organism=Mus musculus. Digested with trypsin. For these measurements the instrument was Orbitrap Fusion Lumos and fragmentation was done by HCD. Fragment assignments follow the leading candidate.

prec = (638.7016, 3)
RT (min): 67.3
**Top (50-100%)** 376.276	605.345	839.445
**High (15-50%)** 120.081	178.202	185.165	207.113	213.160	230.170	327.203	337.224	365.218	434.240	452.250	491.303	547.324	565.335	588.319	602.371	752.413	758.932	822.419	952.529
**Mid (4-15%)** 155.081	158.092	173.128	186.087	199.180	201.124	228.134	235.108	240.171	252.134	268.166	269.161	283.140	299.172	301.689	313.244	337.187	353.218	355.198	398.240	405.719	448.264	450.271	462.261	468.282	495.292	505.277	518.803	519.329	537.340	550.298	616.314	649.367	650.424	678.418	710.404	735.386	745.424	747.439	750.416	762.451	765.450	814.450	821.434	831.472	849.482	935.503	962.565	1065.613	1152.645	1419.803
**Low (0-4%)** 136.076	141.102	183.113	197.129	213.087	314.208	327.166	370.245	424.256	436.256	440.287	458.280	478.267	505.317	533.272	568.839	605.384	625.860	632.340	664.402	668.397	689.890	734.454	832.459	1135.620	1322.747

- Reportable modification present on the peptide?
  Yes. Mods: a TMT 6/10/11-plex tag on K16.

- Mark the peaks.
  y1 +K(+229.16) = 376.28 | y2 +D = 491.30 | y3 +N = 605.35 | y4 +F = 752.41 | y5 +S = 839.45 | y6 +I = 952.53 | y7 +L = 1065.61 | y8 +S = 1152.65 | y10 +GI = 1322.75 | y11 +P = 1419.80 | y11(2+) = 710.40 | y12(2+) +P = 758.93 | b2 +VL = 213.16 | b3 +N = 327.20 | b4 +A = 398.24 | b5 +P = 495.29 | b7 +PG = 649.37 | b8 +I = 762.45 | b9 +S = 849.48 | b10 +L = 962.57 | y3-NH3 = 588.32 | y4-NH3 = 735.39 | y5-H2O = 821.43 | y5-NH3 = 822.42 | y6-NH3 = 935.50 | y8-NH3 = 1135.62 | y12-NH3(2+) = 750.42 | b5-NH3 = 478.27 | b7-NH3 = 632.34 | b8-NH3 = 745.42 | b9-H2O = 831.47 | b9-NH3 = 832.46 | a2 = 185.17 | a4 = 370.25 | a8 = 734.45 | internal-PG = 155.08 | internal-NA-CO = 158.09 | internal-IS-CO = 173.13 | internal-IS-H2O = 183.11 | internal-NA = 186.09 | internal-IS = 201.12 | internal-SF-CO = 207.11 | internal-LN = 228.13 | internal-SF = 235.11 | internal-PPG = 252.13 | internal-PGI = 268.17 | internal-NAP = 283.14 | internal-LNA = 299.17 | internal-ISL = 314.21 | internal-PGIS = 355.20 | internal-PPGI = 365.22 | internal-PPGIS = 452.25 | internal-PGISL = 468.28 | internal-PPGISL = 565.34 | imm. F = 120.08 | whole tag = 230.17

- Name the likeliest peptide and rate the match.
  VLNAPPGISLISFNDK(+229.16)
How sure: 99%
Alternative assignments: none

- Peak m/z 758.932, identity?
  The annotation at m/z 758.932 is y12(2+), which stands for the last 12 residues (PPGISLISFNDK), charge 2+.

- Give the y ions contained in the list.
  y1, y2, y3, y4, y5, y6, y7, y8, y10, y11 and y12.

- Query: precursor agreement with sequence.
  The error is +0.2 ppm, given a calculated m/z of 638.7014.